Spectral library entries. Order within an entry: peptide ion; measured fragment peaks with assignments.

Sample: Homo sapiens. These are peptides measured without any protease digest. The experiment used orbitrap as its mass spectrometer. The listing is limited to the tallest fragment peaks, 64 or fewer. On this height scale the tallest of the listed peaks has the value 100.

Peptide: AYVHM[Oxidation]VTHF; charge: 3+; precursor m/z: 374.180
84.045	4	?
84.081	9	?
86.097	35	?
102.055	3	?
107.049	5	?
110.072	49	imm. H
120.081	27	imm. F
129.102	13	?
132.102	4	?
136.076	100	imm. Y
147.044	4	?
158.060	7	?
166.085	7	y1
175.086	30	?
182.081	5	?
207.112	33	a2
209.141	4	int VH-CO
218.907	3	?
220.108	7	?
221.091	13	?
235.108	4	b2
235.144	14	?
237.090	4	?
237.135	15	int VH
239.114	4	int TH
259.122	6	?
265.645	3	?
285.100	4	int HM[Oxidation]
286.012	3	?
295.079	6	?
297.644	5	?
303.145	14	y2
311.640	3	?
313.144	3	?
320.171	4	?
329.101	5	?
331.114	9	?
347.179	3	?
356.069	11	?
358.067	9	?
384.167	5	int VHM[Oxidation]
400.196	4	int YVH
403.208	3	?
404.193	7	y3
456.791	12	?
467.207	3	?
485.216	4	int HM[Oxidation]VT
493.248	2	y8-CH4SO++
503.261	5	y4
525.247	3	y8++
558.278	7	?
575.005	3	?
586.296	15	y5-CH4SO
650.298	10	y5
676.388	4	?
723.352	48	?
781.426	5	?
783.480	6	?
787.357	45	y6
799.434	4	?
820.406	8	?
822.415	9	?
886.427	9	y7
975.260	19	?
Certainty: firm, 99%

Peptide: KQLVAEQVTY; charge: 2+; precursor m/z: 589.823
84.045	32	imm. E-H2O
84.081	27	imm. K-NH3
86.097	46	imm. L/I
98.060	4	?
101.071	45	imm. Q
102.055	5	imm. E
110.071	9	?
116.071	14	?
120.081	14	?
129.066	7	?
129.102	22	?
136.075	54	imm. Y
143.081	14	?
161.092	22	?
165.054	43	?
171.076	20	?
173.128	5	?
182.081	100	y1
189.087	19	?
201.086	6	?
201.123	11	?
237.123	7	?
240.097	3	?
240.133	4	b2-NH3
242.149	8	?
247.107	12	?
258.108	5	?
265.118	7	y2-H2O
283.128	68	y2
286.103	16	?
292.129	29	?
293.111	27	?
310.139	7	?
312.156	3	?
329.145	12	int AEQ
370.243	8	b3
379.176	3	?
383.203	3	?
426.246	9	?
428.213	11	int VAEQ
454.243	27	?
469.313	20	b4
499.286	3	b9++
516.219	9	?
539.330	22	?
540.345	17	b5
567.324	68	?
584.348	12	?
667.385	16	?
669.391	27	b6
686.417	7	?
695.383	76	?
729.352	4	?
757.350	34	?
779.432	5	b7-H2O
780.422	10	b7-NH3
797.450	57	b7
842.434	33	?
859.429	30	?
870.427	66	?
876.456	62	?
879.489	3	b8-NH3
896.522	32	b8
998.485	24	?
Certainty: firm, 99%